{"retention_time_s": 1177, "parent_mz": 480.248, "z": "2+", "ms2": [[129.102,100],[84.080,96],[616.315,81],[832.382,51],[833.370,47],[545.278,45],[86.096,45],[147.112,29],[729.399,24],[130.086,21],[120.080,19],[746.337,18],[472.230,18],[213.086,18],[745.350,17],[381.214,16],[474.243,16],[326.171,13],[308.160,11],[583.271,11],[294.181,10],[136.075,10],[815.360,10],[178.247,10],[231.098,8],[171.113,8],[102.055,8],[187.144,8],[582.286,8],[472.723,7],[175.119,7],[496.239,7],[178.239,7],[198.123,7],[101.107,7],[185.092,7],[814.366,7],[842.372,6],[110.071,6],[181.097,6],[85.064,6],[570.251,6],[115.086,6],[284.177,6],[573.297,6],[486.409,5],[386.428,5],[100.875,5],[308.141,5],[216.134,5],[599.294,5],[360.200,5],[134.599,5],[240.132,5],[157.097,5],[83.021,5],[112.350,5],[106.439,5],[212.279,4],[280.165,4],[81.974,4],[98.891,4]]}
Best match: ETIAANNAR (99%)
PTMs: none | Matched intensity: 31% | Bonds covered: 6 of 8 | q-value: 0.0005 | Measured neutral mass: 958.481 Da
Assignments: 86.096 -> immonium L/I, 102.055 -> a1, 175.119 -> y1, 213.086 -> b2-H2O, 231.098 -> b2, 326.171 -> b3-H2O, 360.200 -> y3, 474.243 -> y4, 545.278 -> y5, 582.286 -> b6-H2O, 583.271 -> b6-NH3, 599.294 -> y6-NH3, 616.315 -> y6, 729.399 -> y7

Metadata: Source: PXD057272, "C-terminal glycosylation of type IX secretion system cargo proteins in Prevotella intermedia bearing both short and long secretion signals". The biological source of the sample is Prevotella intermedia ATCC 25611 = DSM 20706. Cleaved with trypsin. For these measurements the instrument was Orbitrap Fusion Lumos and fragmentation was done by HCD.